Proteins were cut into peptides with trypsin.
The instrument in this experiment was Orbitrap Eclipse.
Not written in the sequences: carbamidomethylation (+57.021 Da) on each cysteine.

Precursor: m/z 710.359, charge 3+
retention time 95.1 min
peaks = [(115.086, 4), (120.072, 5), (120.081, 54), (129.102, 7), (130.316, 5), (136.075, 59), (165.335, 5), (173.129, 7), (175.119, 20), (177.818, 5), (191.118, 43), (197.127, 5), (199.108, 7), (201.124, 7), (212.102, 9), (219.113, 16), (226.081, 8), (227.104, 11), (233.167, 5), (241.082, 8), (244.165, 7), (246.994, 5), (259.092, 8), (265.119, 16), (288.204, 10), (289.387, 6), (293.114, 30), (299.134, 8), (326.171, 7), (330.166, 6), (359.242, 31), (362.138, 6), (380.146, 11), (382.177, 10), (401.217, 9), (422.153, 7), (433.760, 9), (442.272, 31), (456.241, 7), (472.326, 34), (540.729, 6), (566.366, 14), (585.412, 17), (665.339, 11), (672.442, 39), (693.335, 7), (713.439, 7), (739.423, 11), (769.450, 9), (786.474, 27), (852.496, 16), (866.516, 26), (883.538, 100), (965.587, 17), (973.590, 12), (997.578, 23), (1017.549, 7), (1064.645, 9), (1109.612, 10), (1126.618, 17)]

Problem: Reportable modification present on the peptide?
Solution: Modifications to report: none.

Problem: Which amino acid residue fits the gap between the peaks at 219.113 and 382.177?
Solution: Delta = 163.064; match: tyrosine (Y) (residue mass 163.063).

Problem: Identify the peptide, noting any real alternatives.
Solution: AFYESLYEENPNSLIALR (almost certain, 99%)

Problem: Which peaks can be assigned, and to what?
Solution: immonium F 120.081 | immonium Y 136.075 | internal SL-CO 173.129 | y1 175.119 | a2 191.118 | internal SL 201.124 | internal NP 212.102 | b2 219.113 | internal EE-H2O 241.082 | internal EE 259.092 | internal YE-CO 265.119 | y2 288.204 | internal YE 293.114 | internal PNS 299.134 | internal ESL 330.166 | y3 359.242 | internal YES-H2O 362.138 | internal YES 380.146 | b3 382.177 | internal YEE 422.153 | y8-NH3^2 433.760 | y8^2 442.272 | y4 472.326 | y5 585.412 | y6 672.442 | b6-H2O 693.335 | y7-NH3 769.450 | y7 786.474 | y8-NH3 866.516 | y8 883.538 | y9 997.578 | y10-NH3 1109.612 | y10 1126.618

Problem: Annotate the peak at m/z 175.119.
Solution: That's y1 at m/z 175.119, in other words the last residue (R), charge 1+.

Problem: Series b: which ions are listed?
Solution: b2 and b3.